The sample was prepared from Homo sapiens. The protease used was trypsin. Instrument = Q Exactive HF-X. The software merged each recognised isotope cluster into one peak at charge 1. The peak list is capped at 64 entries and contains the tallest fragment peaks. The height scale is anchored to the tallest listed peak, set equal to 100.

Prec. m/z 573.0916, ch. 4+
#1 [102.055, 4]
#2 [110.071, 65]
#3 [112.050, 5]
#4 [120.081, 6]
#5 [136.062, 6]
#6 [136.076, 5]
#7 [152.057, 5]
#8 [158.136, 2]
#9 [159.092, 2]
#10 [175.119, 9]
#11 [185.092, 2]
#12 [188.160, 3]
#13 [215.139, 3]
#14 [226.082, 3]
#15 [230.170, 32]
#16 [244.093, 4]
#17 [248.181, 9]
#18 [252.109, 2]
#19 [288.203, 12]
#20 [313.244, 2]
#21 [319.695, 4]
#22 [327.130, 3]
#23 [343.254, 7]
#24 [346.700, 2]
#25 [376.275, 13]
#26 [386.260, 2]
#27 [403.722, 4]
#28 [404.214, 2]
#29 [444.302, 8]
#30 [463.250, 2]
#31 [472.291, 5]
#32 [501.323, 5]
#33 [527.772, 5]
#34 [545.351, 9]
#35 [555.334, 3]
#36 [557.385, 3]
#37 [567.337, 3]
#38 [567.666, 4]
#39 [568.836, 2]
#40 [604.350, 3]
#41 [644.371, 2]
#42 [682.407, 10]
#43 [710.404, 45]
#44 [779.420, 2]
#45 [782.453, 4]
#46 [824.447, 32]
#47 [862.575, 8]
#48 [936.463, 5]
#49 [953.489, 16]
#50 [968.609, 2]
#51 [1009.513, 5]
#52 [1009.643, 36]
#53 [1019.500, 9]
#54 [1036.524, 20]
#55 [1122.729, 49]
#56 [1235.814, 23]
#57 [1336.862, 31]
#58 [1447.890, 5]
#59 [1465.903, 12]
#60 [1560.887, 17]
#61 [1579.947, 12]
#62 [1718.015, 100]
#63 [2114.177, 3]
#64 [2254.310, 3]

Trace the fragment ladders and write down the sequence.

A neutral mass of 2288.337 Da follows from the precursor at m/z 573.0916 with charge 4+.

y series from the C-terminal end, starting value H2O + H+ (19.018):
y1 376.275: +357.257 = K(+229.16)
y3 862.575: +486.300 = tentatively E + K(+229.16), order unknown
y4 1009.643: +147.068 = F
y5 1122.729: +113.086 = L/I
y6 1235.814: +113.085 = L/I
y7 1336.862: +101.048 = T
y8 1465.903: +129.041 = E
y9 1579.947: +114.044 = N
End of the y ladder to MH+: 709.40 = a gap (residues unknown)

From a start of one proton (1.007), the b ions read from the N-terminal end:
b1 343.254: +342.247 = L/I with the terminal +229.16
b2 444.302: +101.048 = T
b4 710.404: +266.102 = tentatively E + H, order unknown
b5 824.447: +114.043 = N
b6 953.489: +129.042 = E

These singly charged ions give only part of the sequence: (+229.16)-LT[gap 266.102]NETLLF[gap 486.300]K(+229.16). Each L may be isoleucine.

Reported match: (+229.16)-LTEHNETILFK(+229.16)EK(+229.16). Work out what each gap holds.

266.102: EH, 266.102 by calculation
486.300: K(+229.16)E, 486.300 by calculation
Calculated mass 2288.335 Da; observed 2288.337 Da.

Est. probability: 99%
Fragment assignments:
immonium H	110.071
y5	1122.729
b4	710.404
y4	1009.643
cleaved tag	230.170
b5	824.447
y7	1336.862
y6	1235.814
b7-H2O	1036.524
b6	953.489
y1	376.275
y9	1579.947
y8	1465.903
a4	682.407
a3	545.351
y3	862.575
b2	444.302
b1	343.254
immonium F	120.081
b6-NH3	936.463
b7^2	527.772
y8-H2O	1447.890
immonium E	102.055
int(NE)	244.093
b5-H2O^2	403.722
b3-H2O	555.334
int(TI)	215.139
int(NE-H2O)	226.082
int(HN)	252.109
prec-NH3^4	568.836
b5-NH3^2	404.214
b4-H2O^2	346.700